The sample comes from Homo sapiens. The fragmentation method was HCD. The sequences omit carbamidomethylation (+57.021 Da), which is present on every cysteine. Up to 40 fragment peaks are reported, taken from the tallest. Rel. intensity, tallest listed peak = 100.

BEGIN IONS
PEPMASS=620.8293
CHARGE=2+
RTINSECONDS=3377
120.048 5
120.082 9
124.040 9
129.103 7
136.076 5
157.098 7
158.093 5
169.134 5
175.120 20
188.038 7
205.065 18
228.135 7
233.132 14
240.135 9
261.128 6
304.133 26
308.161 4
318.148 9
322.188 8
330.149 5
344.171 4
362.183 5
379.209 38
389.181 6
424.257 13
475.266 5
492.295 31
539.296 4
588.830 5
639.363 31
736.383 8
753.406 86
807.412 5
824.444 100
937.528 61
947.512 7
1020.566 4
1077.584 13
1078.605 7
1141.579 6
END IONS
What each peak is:
y1: 175.120
y2: 322.188
y3: 379.209
y4: 492.295
y5: 639.363
y6: 753.406
y7: 824.444
y8: 937.528
y10: 1141.579
b2: 157.098
b3: 304.133
y1-NH3: 158.093
y3-NH3: 362.183
y4-NH3: 475.266
y6-NH3: 736.383
y7-NH3: 807.412
y9-CH4SO: 1020.566
y10-CH4SO: 1077.584
b3-CH4SO: 240.135
b5-CH4SO: 424.257
a2: 129.103
precursor-CH4SO 2+: 588.830
int. GM[Oxidation]: 205.065
int. M[Oxidation]L-CO: 233.132
int. M[Oxidation]L: 261.128
int. GM[Oxidation]L: 318.148
immonium F: 120.082
Sequence: VGM[Oxidation]LANFLGFR (prob. 0.99)
Monoisotopic mass: 1239.6434 Da
Mass error: +0.5 ppm
Intensity explained: 88%
From protein: Angiotensinogen (AGT, P01019)
Residues: 97-107
Species: Homo sapiens
Neutral mass: 1239.644 Da
Order not shown by the fragments: none